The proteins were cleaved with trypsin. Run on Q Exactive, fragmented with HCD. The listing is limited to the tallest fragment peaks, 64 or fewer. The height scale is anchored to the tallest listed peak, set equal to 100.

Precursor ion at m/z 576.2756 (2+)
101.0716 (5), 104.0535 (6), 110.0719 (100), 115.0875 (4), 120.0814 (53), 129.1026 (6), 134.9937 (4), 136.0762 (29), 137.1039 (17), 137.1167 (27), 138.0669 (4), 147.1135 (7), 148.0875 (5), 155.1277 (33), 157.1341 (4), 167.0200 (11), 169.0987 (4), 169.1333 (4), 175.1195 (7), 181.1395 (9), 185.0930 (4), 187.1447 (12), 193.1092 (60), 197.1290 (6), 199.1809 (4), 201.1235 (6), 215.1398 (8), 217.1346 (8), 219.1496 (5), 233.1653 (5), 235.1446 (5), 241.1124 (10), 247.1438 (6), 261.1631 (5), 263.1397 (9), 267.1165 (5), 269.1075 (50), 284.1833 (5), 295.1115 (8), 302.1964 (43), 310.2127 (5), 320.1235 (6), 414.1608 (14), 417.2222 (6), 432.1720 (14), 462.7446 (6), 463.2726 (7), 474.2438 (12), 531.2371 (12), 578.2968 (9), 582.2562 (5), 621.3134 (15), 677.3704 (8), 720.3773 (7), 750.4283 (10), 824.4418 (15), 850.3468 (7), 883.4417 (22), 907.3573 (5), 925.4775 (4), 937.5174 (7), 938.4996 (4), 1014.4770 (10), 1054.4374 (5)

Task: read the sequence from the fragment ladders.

The precursor m/z of 576.2756 at charge 2+ translates to a neutral mass of 1150.537 Da.

y ladder as read from the C-terminus, with water plus a proton (19.018) as the base:
y1 155.1277: +136.1099 = K(+8.01)
y2 302.1964: +147.0687 = F
y3 417.2222: +115.0258 = D
y4 474.2438: +57.0216 = G
y5 621.3134: +147.0696 = F
y6 720.3773: +99.0639 = V
y7 883.4417: +163.0644 = Y
y8 1014.4770: +131.0353 = M
The gap from the last y ion to the whole peptide (MH+) is 137.07, which corresponds to H

The b-ion series, read from the N-terminus, with a start of 1.007 (one proton):
b2 269.1075: +268.1002 = tentatively H + M, order unknown
b3 432.1720: +163.0645 = Y
b4 531.2371: +99.0651 = V
b? 850.3468: +319.1097 = unidentified residues
Difference between MH+ less water and the last b ion: 283.19 = unidentified residues

With a calculated mass of 1150.536 Da, HMYVFGDFK(+8) is the matched peptide.

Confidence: 99%
Interpreted peaks: y1 = 155.1277; y2 = 302.1964; y3 = 417.2222; y4 = 474.2438; y5 = 621.3134; y6 = 720.3773; y7 = 883.4417; y8 = 1014.4770; b2 = 269.1075; b3 = 432.1720; b4 = 531.2371; b7 = 850.3468; y1-H2O = 137.1167; y2-H2O = 284.1833; b3-H2O = 414.1608; a2 = 241.1124; int(VF-CO) = 219.1496; int(YV-CO) = 235.1446; int(VF) = 247.1438; int(YV) = 263.1397; int(MY-CO) = 267.1165; int(MY) = 295.1115; int(FGD) = 320.1235; M immonium = 104.0535; H immonium = 110.0719; F immonium = 120.0814; Y immonium = 136.0762